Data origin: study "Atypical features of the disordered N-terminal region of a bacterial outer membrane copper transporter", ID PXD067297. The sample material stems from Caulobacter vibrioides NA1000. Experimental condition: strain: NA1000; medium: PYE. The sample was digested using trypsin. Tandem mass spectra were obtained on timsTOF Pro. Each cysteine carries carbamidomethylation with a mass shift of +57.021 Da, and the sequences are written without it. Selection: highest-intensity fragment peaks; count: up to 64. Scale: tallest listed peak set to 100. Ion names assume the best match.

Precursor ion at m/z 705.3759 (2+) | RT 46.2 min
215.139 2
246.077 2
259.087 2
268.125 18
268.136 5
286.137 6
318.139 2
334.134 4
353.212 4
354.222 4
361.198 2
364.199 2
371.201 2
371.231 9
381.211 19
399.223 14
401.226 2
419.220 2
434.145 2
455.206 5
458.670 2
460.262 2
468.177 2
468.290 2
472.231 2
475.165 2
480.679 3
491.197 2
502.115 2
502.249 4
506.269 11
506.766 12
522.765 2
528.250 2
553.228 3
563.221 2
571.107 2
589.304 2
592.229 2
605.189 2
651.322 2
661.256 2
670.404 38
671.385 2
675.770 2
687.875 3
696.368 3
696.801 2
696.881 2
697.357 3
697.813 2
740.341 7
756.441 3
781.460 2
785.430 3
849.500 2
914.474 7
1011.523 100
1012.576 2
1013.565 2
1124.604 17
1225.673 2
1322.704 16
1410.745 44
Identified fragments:
361.198 → y2 +WR
460.262 → y3 +V
670.404 → y5 +PL
785.430 → y6 +D
914.474 → y7 +E
1011.523 → y8 +P
506.269 → y8²⁺
1124.604 → y9 +L
1225.673 → y10 +T
1322.704 → y11 +P
286.137 → b3 +SPT
399.223 → b4 +L
740.341 → b7 +PED
268.125 → b3-H2O
381.211 → b4-H2O
371.231 → a4
696.368 → prec-H2O²⁺
215.139 → internal-TL
506.766 → y8²⁺ isotope
Top hit: SPTLPEDPLVWR
Confidence: 50%
Competing matches: SPTLPEDPIVWR 50%
The sequence fits with Ile and with Leu.